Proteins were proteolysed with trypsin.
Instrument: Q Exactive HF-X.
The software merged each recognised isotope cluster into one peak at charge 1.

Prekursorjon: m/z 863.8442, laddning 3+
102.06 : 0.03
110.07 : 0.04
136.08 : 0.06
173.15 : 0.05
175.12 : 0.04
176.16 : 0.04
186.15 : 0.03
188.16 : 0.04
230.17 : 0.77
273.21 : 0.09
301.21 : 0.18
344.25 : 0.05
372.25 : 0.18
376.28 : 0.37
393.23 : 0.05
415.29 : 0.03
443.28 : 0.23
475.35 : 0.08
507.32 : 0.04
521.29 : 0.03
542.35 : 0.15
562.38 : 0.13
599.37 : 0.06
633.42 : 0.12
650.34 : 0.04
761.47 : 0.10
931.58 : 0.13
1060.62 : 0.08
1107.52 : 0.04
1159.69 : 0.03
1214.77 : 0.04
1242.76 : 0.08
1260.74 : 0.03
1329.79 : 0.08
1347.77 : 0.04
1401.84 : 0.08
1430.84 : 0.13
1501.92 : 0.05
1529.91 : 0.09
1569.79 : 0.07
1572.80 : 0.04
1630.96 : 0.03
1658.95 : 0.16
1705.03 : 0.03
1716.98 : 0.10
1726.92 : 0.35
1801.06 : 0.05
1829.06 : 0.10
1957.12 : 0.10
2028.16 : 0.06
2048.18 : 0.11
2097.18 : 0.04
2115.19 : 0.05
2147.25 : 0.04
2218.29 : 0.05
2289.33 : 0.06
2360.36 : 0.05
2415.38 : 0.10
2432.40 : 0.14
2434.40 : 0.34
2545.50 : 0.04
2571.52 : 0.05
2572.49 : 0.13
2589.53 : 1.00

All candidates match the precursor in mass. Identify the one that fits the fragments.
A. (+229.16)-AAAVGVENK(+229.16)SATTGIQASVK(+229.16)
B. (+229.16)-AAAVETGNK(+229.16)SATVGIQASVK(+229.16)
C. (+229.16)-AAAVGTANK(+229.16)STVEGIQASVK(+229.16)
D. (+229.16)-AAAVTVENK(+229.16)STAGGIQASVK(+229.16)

C = (+229.16)-AAAVGTANK(+229.16)STVEGIQASVK(+229.16). b and y ions with a match: 20 for A, 19 for B, 29 for C and 19 for D.

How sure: near certain
Marked peaks:
  102.06 E immonium
  230.17 intact tag
  273.21 a(1)
  301.21 b(1)
  344.25 a(2)
  372.25 b(2)
  376.28 y(1)
  415.29 a(3)
  443.28 b(3)
  475.35 y(2)
  542.35 b(4)
  562.38 y(3)
  599.37 b(5)
  633.42 y(4)
  761.47 y(5)
  931.58 y(7)
  1060.62 y(8)
  1159.69 y(9)
  1214.77 a(9)
  1242.76 b(9)
  1260.74 y(10)
  1329.79 b(10)
  1347.77 y(11)
  1430.84 b(11)
  1501.92 a(12)
  1529.91 b(12)
  1630.96 a(13)
  1658.95 b(13)
  1705.03 y(12)
  1801.06 y(13)-H2O
  1829.06 b(15)
  1957.12 b(16)
  2028.16 b(17)
  2048.18 y(16)
  2097.18 b(18)-H2O
  2115.19 b(18)
  2147.25 y(17)
  2218.29 y(18)
  2289.33 y(19)
  2589.53 precursor